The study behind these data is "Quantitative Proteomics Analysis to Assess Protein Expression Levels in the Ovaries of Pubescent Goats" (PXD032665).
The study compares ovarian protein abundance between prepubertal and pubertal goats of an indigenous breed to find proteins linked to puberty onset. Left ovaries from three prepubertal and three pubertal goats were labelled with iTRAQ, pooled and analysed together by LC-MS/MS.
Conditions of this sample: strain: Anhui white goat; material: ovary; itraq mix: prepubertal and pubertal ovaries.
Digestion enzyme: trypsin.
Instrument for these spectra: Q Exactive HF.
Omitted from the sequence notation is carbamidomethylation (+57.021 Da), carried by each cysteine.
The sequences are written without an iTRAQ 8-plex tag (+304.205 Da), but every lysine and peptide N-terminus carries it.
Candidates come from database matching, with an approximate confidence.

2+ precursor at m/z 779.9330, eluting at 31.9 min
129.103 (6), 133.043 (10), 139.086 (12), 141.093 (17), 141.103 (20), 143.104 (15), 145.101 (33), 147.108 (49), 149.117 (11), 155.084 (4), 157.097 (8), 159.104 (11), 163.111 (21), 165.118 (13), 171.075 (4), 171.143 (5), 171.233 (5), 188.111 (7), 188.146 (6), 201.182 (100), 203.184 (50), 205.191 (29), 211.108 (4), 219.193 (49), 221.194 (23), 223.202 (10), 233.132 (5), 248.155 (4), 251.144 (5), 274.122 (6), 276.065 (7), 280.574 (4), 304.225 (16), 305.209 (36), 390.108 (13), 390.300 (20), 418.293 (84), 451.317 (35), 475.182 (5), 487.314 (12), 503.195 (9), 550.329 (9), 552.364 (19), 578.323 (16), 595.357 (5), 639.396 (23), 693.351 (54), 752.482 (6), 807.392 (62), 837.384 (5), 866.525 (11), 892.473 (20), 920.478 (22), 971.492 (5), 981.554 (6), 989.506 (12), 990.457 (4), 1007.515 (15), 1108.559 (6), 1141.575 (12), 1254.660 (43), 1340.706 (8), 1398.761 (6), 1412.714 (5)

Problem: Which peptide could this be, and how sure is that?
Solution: LCDNLSTK [99%]

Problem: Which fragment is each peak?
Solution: 451.32 y1 +K, 552.36 y2 +T, 639.40 y3 +S, 752.48 y4 +L, 866.53 y5 +N, 981.55 y6 +D, 1141.58 y7 +C, 418.29 b1 +L, 578.32 b2 +C, 693.35 b3 +D, 807.39 b4 +N, 920.48 b5 +L, 1007.52 b6 +S, 1108.56 b7 +T, 989.51 b6-H2O, 390.30 a1, 550.33 a2, 390.11 internal-CDN, 133.04 imm(C(cam)), 305.21 whole tag

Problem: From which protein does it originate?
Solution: Vitamin D-binding protein (GC, Q3MHN5, Bos taurus), residues 284 to 291; number of other genes with the same peptide: 1.

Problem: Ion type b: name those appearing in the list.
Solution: b1, b2, b3, b4, b5, b6 and b7.